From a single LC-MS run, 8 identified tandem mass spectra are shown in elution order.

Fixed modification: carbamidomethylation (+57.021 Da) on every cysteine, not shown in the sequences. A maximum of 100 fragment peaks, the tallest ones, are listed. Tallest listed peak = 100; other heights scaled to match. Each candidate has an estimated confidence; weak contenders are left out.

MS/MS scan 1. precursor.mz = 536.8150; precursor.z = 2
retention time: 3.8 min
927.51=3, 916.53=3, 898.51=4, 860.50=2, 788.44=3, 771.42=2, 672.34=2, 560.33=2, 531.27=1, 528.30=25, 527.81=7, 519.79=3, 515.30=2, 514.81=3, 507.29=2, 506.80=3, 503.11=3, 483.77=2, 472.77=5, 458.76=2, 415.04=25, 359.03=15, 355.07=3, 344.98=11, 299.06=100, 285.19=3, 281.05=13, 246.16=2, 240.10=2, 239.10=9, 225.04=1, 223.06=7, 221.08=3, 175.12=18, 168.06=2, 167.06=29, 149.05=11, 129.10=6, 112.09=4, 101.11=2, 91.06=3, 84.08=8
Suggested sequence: KGVVEQTRR
Estimated confidence: almost certain
Formula: C44H81N17O14
Intensity explained: 24%
Observed mass: 1071.615 Da
Interpreted peaks: 84.08 (K-NH3 immonium) | 101.11 (a1) | 112.09 (R-NH3 immonium) | 175.12 (y1) | 285.19 (b3) | 472.77 (y8 2+) | 527.81 (precursor-H2O 2+) | 528.30 (precursor-NH3 2+) | 560.33 (y4) | 672.34 (y5-NH3) | 771.42 (y6-NH3) | 788.44 (y6) | 898.51 (b8) | 927.51 (y8-NH3)

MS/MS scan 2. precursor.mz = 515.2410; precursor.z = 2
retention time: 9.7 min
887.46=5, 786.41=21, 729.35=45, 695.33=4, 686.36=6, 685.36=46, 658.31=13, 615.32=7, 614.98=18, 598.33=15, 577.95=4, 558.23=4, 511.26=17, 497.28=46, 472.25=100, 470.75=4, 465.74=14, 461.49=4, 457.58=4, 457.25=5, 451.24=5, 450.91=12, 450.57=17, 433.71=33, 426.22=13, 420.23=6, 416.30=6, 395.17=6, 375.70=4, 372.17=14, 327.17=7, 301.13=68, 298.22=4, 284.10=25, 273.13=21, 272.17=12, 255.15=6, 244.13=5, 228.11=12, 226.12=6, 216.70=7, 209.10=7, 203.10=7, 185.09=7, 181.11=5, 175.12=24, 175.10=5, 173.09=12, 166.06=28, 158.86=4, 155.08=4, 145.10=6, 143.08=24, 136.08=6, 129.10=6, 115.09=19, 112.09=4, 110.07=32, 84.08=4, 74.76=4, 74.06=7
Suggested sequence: YHAADPAER
Estimated confidence: almost certain
Formula: C44H64N14O15
Intensity explained: 49%
Observed mass: 1028.467 Da
Interpreted peaks: 110.07 (H immonium) | 112.09 (R-NH3 immonium) | 115.09 (int AA-CO) | 136.08 (Y immonium) | 143.08 (int AA) | 175.12 (y1) | 181.11 (int HA-CO) | 209.10 (int HA) | 228.11 (y4-NH3 2+) | 273.13 (a2) | 301.13 (b2) | 372.17 (b3) | 395.17 (int HAAD) | 433.71 (y8 2+) | 472.25 (y4) | 558.23 (b5) | 658.31 (y6) | 729.35 (y7)

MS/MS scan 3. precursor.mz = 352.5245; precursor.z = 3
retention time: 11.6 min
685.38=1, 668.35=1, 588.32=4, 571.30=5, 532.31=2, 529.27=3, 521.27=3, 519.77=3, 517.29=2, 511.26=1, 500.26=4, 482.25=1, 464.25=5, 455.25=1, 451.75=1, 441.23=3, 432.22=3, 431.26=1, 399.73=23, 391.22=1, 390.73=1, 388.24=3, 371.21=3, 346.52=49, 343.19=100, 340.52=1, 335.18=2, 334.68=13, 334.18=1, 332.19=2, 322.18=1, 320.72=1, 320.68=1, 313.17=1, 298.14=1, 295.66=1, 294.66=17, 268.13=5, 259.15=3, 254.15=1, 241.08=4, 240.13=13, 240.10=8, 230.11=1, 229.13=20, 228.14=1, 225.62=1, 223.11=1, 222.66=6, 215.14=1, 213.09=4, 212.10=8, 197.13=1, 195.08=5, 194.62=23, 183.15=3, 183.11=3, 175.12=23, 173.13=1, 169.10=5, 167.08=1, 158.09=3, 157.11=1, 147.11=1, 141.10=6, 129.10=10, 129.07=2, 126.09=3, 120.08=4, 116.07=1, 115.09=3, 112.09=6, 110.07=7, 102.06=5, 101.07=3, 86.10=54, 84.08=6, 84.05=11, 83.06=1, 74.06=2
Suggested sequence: QELPAEGRR
Estimated confidence: almost certain
Formula: C43H74N16O15
Intensity explained: 78%
Observed mass: 1054.552 Da
Interpreted peaks: 84.05 (E-H2O immonium) | 86.10 (L/I immonium) | 101.07 (a1) | 102.06 (E immonium) | 112.09 (R-NH3 immonium) | 141.10 (int PA-CO) | 157.11 (y1-H2O) | 158.09 (y1-NH3) | 169.10 (int PA) | 175.12 (y1) | 194.62 (y3 2+) | 229.13 (y6 3+) | 230.11 (a2) | 240.10 (b2-H2O) | 241.08 (b2-NH3) | 259.15 (y4 2+) | 294.66 (y5 2+) | 298.14 (int PAE) | 334.18 (y6-H2O 2+) | 334.68 (y6-NH3 2+) | 343.19 (y6 2+) | 346.52 (precursor-H2O 3+) | 371.21 (y3-NH3) | 388.24 (y3) | 390.73 (y7-H2O 2+) | 391.22 (y7-NH3 2+) | 399.73 (y7 2+) | 432.22 (b8-H2O 2+) | 441.23 (b8 2+) | 455.25 (y8-H2O 2+) | 464.25 (y8 2+) | 500.26 (y4-NH3) | 511.26 (int PAEGR) | 517.29 (y4) | 521.27 (b5-H2O) | 571.30 (y5-NH3) | 588.32 (y5) | 668.35 (y6-NH3) | 685.38 (y6)

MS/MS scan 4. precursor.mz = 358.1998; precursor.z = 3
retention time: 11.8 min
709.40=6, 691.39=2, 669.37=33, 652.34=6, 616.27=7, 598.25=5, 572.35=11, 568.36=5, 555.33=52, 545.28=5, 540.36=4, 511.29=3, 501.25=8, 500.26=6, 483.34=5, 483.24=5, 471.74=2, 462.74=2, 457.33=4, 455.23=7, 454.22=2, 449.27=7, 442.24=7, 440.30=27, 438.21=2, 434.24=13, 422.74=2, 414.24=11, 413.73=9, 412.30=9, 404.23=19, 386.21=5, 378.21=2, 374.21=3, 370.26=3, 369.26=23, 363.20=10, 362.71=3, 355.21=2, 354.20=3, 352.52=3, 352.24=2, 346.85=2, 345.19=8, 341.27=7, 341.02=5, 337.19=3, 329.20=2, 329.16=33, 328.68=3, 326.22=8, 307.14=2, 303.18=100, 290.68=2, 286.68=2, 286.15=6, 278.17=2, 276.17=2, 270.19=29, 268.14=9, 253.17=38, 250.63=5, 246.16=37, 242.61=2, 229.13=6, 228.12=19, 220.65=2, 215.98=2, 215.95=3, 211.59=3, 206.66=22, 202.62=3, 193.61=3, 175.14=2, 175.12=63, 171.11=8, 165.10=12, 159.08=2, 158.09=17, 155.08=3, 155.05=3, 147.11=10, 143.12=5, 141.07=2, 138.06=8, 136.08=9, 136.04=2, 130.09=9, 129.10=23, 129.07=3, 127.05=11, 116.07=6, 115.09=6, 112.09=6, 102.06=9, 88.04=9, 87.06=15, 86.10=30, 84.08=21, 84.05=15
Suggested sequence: LRVADNTGAR
Estimated confidence: almost certain
Formula: C43H77N17O15
Intensity explained: 58%
Observed mass: 1071.578 Da
Interpreted peaks: 86.10 (L/I immonium) | 87.06 (N immonium) | 88.04 (D immonium) | 112.09 (R-NH3 immonium) | 129.07 (int GA) | 141.07 (int TG-H2O) | 143.12 (int VA-CO) | 158.09 (y1-NH3) | 159.08 (int TG) | 171.11 (int VA) | 175.12 (y1) | 193.61 (y4-H2O 2+) | 202.62 (y4 2+) | 220.65 (b4 2+) | 229.13 (y2-NH3) | 246.16 (y2) | 250.63 (y5-H2O 2+) | 253.17 (b2-NH3) | 270.19 (b2) | 278.17 (b5 2+) | 303.18 (y3) | 341.27 (a3) | 352.24 (b3-NH3) | 352.52 (precursor-NH3 3+) | 369.26 (b3) | 386.21 (y4-H2O) | 404.23 (y4) | 440.30 (b4) | 442.24 (int RVAD) | 471.74 (y9-NH3 2+) | 500.26 (y5-H2O) | 501.25 (y5-NH3) | 555.33 (b5) | 616.27 (y6-NH3) | 652.34 (b6-NH3) | 669.37 (b6)
Likely co-fragmented peptide: GKLDPEASTR, charge 3, m/z 358.52; its peaks: 276.17 (y2) | 363.20 (y3) | 414.24 (b4) | 434.24 (y4) | 511.29 (b5)

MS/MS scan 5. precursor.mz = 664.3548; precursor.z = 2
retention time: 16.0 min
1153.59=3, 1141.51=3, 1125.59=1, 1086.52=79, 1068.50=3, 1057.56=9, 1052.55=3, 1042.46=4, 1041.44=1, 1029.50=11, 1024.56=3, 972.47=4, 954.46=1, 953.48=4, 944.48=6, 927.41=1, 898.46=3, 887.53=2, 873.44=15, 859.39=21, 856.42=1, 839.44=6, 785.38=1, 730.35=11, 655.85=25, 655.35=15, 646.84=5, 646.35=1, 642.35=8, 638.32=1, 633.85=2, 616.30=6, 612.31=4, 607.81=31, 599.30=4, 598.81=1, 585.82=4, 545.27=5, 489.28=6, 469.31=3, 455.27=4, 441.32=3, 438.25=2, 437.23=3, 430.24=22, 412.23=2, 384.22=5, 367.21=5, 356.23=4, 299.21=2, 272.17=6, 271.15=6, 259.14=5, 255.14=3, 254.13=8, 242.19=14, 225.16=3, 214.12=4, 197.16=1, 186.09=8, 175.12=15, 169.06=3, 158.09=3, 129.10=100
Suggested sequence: LKGGIENADGTPR
Estimated confidence: almost certain
Formula: C55H94N18O20
Intensity explained: 49%
Observed mass: 1326.695 Da
Interpreted peaks: 158.09 (y1-NH3) | 175.12 (y1) | 186.09 (int NA) | 225.16 (b2-NH3) | 242.19 (b2) | 255.14 (y2-NH3) | 272.17 (y2) | 299.21 (b3) | 356.23 (b4) | 412.23 (y4-H2O) | 430.24 (y4) | 441.32 (a5) | 469.31 (b5) | 545.27 (y5) | 599.30 (y12-NH3 2+) | 607.81 (y12 2+) | 616.30 (y6) | 730.35 (y7) | 859.39 (y8) | 898.46 (b9) | 954.46 (y9-H2O) | 972.47 (y9) | 1029.50 (y10) | 1086.52 (y11) | 1125.59 (a12) | 1153.59 (b12)
Likely co-fragmented peptide: NRLAPGTEGGVTR, charge 2, m/z 664.36; its peaks: 271.15 (b2) | 455.27 (b4) | 489.28 (y5) | 839.44 (b8) | 873.44 (y9) | 944.48 (y10) | 953.48 (b10) | 1052.55 (b11) | 1057.56 (y11)

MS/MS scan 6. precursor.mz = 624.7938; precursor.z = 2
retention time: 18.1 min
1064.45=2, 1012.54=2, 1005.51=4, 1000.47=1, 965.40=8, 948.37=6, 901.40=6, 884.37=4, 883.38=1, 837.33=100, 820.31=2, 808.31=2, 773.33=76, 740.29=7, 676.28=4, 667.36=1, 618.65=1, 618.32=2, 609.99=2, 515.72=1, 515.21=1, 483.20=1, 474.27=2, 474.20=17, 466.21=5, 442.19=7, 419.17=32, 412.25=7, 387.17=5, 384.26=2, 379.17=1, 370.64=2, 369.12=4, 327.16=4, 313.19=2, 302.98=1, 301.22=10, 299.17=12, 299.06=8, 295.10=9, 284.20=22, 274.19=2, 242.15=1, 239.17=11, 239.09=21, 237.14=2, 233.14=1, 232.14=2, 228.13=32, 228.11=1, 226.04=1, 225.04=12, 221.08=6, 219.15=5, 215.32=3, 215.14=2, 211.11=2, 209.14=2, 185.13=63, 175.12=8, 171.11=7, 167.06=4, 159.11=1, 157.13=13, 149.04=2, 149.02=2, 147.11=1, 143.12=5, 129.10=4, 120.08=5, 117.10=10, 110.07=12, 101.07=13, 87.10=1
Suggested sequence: IAVQPGGCSGM(+15.99)R
Estimated confidence: almost certain
Formula: C49H85N17O17S2
Intensity explained: 71%
Observed mass: 1247.573 Da
Interpreted peaks: 101.07 (Q immonium) | 143.12 (int AV-CO) | 157.13 (a2) | 171.11 (int AV) | 175.12 (y1) | 185.13 (b2) | 228.13 (int VQ) | 284.20 (b3) | 299.17 (int AVQ) | 370.64 (y7 2+) | 379.17 (y3) | 384.26 (a4) | 387.17 (y8-CH4SO 2+) | 412.25 (b4) | 419.17 (y8 2+) | 466.21 (y4) | 474.20 (y9-H2O 2+) | 483.20 (y9 2+) | 676.28 (y7-CH4SO) | 740.29 (y7) | 773.33 (y8-CH4SO) | 820.31 (y8-NH3) | 837.33 (y8) | 901.40 (y9-CH4SO) | 948.37 (y9-NH3) | 965.40 (y9) | 1064.45 (y10)

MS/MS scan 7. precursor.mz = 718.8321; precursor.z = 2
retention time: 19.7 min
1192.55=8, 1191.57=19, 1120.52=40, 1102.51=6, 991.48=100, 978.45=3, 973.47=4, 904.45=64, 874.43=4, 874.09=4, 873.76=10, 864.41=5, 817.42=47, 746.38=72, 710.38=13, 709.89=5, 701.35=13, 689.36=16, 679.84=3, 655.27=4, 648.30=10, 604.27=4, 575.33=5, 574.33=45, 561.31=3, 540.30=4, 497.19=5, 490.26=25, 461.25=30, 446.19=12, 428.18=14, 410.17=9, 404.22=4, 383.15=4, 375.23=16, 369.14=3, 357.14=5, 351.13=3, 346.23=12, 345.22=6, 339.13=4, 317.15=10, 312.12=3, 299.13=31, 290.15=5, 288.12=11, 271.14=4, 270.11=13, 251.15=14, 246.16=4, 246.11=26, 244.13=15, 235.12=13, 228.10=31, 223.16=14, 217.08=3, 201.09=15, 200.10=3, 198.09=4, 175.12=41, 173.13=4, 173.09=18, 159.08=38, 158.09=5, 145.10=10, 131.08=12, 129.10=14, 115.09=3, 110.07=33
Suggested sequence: TGSAESSAGDIGSAAR
Estimated confidence: almost certain
Formula: C55H93N19O26
Intensity explained: 69%
Observed mass: 1435.650 Da
Interpreted peaks: 131.08 (a2) | 158.09 (y1-NH3) | 159.08 (b2) | 173.09 (int AE-CO) | 175.12 (y1) | 201.09 (int AE) | 217.08 (int ES) | 228.10 (b3-H2O) | 246.11 (b3) | 246.16 (y2) | 270.11 (int SAE-H2O) | 288.12 (int SAE) | 299.13 (b4-H2O) | 317.15 (b4) | 404.22 (y4) | 428.18 (b5-H2O) | 446.19 (b5) | 461.25 (y5) | 574.33 (y6) | 689.36 (y7) | 746.38 (y8) | 817.42 (y9) | 904.45 (y10) | 973.47 (y11-H2O) | 991.48 (y11) | 1102.51 (y12-H2O) | 1120.52 (y12) | 1191.57 (y13)

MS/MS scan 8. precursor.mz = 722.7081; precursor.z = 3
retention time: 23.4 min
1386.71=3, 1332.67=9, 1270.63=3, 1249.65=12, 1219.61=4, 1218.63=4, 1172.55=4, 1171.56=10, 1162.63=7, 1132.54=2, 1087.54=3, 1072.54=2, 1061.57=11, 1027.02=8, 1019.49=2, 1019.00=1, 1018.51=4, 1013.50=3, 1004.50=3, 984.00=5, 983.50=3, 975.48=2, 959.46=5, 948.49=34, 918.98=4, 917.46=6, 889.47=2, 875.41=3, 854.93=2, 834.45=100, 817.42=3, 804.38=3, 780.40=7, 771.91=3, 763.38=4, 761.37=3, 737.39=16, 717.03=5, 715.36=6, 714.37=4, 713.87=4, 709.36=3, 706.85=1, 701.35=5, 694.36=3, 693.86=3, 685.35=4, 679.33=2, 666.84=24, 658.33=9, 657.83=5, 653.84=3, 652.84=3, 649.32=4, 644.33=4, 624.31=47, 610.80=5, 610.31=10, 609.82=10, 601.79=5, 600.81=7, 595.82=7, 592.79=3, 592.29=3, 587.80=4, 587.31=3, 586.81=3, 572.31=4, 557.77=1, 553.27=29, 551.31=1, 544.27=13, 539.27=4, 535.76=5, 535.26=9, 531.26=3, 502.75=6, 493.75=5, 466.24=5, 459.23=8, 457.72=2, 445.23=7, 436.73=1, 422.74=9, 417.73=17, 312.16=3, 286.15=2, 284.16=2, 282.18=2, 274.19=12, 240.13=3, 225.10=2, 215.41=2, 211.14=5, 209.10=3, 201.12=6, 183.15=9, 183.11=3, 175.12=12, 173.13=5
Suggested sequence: ISEKNHAHSTLNPLASYQR
Estimated confidence: almost certain
Formula: C93H148N30O30
Intensity explained: 76%
Observed mass: 2165.102 Da
Interpreted peaks: 173.13 (a2) | 175.12 (y1) | 183.11 (b2-H2O) | 183.15 (int PL-CO) | 201.12 (b2) | 209.10 (int HA) | 211.14 (int PL) | 225.10 (int HS) | 282.18 (int PLA) | 286.15 (y2-NH3) | 312.16 (b3-H2O) | 417.73 (y7 2+) | 459.23 (b8 2+) | 466.24 (y3) | 493.75 (b9-H2O 2+) | 502.75 (b9 2+) | 535.26 (y4-H2O) | 544.27 (b10-H2O 2+) | 553.27 (y4) | 572.31 (b5) | 600.81 (b11-H2O 2+) | 609.82 (b11 2+) | 624.31 (y5) | 657.83 (b12-H2O 2+) | 658.33 (b12-NH3 2+) | 666.84 (b12 2+) | 685.35 (y12-NH3 2+) | 693.86 (y12 2+) | 694.36 (y12 2+ M+1) | 706.85 (b13-NH3 2+) | 709.36 (b6) | 715.36 (b13 2+) | 717.03 (precursor-NH3 3+) | 737.39 (y6) | 763.38 (b7-NH3) | 771.91 (b14 2+) | 780.40 (b7) | 817.42 (y7-NH3) | 834.45 (y7) | 854.93 (y15 2+) | 889.47 (a8) | 917.46 (b8) | 918.98 (y16 2+) | 948.49 (y8) | 983.50 (y17 2+) | 984.00 (y17 2+ M+1) | 1004.50 (b9) | 1018.51 (y18-NH3 2+) | 1027.02 (y18 2+) | 1061.57 (y9) | 1087.54 (b10-H2O) | 1162.63 (y10) | 1218.63 (b11) | 1249.65 (y11) | 1332.67 (b12) | 1386.71 (y12)

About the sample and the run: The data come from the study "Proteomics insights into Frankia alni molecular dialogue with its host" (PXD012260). The sample derives from Frankia alni ACN14a. Conditions of this sample: strain: ACN14a. Protein cleavage by trypsin. Spectra were acquired on Q Exactive.